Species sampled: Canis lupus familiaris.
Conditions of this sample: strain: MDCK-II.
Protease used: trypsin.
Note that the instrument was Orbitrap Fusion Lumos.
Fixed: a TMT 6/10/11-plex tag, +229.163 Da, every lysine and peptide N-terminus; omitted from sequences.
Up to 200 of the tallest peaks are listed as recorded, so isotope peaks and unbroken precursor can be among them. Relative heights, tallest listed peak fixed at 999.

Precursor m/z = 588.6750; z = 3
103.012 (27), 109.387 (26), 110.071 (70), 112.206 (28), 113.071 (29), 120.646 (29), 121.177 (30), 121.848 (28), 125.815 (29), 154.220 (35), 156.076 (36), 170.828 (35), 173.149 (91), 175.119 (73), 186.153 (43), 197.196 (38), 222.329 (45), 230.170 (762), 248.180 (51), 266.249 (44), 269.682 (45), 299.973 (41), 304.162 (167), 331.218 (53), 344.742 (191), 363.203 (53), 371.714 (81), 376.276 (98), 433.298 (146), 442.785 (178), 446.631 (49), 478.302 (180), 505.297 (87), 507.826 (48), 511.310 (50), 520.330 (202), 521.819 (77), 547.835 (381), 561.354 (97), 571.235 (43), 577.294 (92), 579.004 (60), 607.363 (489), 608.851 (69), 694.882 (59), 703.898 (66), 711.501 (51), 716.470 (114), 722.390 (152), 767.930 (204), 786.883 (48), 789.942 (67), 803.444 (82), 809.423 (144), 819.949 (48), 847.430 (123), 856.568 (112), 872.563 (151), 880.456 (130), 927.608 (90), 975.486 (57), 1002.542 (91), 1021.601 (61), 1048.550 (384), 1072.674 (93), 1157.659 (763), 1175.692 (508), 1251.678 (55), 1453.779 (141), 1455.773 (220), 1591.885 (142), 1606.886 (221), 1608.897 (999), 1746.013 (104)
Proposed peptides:
* EKPAASDSSGK (confidence 99%)
Modifications: only the fixed ones; Chemical formula: C67[13C]12H133N16[15N]3O25; Monoisotopic mass: 1763.0034 Da; Error: -0.1 ppm; Bonds covered: 8 of 10; Measured neutral mass: 1763.003 Da; Termini: one end was not made by the enzyme
Interpreted peaks: 1157.659 -> b7 | 230.170 -> cleaved tag | 607.363 -> y4 | 1048.550 -> y9 | 520.330 -> y3 | 478.302 -> b5++ | 442.785 -> b4++ | 722.390 -> y5 | 433.298 -> y2 | 809.423 -> y6 | 880.456 -> y7 | 716.470 -> b2 | 376.276 -> y1 | 521.819 -> b6++ | 694.882 -> b10++ | 331.218 -> a1